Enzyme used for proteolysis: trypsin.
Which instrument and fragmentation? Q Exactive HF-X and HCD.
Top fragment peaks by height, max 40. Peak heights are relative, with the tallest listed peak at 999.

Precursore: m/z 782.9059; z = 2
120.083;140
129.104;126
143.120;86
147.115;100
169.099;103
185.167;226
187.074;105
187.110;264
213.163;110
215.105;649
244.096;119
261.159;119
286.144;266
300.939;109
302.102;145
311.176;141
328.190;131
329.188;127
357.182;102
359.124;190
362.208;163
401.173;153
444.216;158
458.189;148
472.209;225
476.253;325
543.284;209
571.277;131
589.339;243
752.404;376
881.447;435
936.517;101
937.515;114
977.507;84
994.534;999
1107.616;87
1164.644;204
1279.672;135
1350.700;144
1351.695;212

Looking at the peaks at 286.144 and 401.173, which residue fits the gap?
The interval measures 115.029 and matches aspartate (D), residue mass 115.027.

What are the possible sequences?
VDADGILEYLNTNK (very high)

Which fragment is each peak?
129.104 = y1-H2O, 147.115 = y1, 187.074 = internal DA, 187.110 = a2, 215.105 = b2, 244.096 = internal ADG, 261.159 = y2, 286.144 = b3, 302.102 = internal DAD, 311.176 = internal LNT-H2O, 329.188 = internal LNT, 357.182 = internal ADGI, 359.124 = internal DADG, 362.208 = y3, 401.173 = b4, 458.189 = b5, 476.253 = y4, 543.284 = a6, 571.277 = b6, 589.339 = y5, 752.404 = y6, 881.447 = y7, 977.507 = y8-NH3, 994.534 = y8, 1107.616 = y9, 1164.644 = y10, 1279.672 = y11, 1350.700 = y12, 1351.695 = y12 iso1

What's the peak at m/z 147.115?
m/z 147.115 is labelled y1, which refers to the last residue (K), charge 1+.

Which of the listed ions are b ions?
b2, b3, b4, b5 and b6.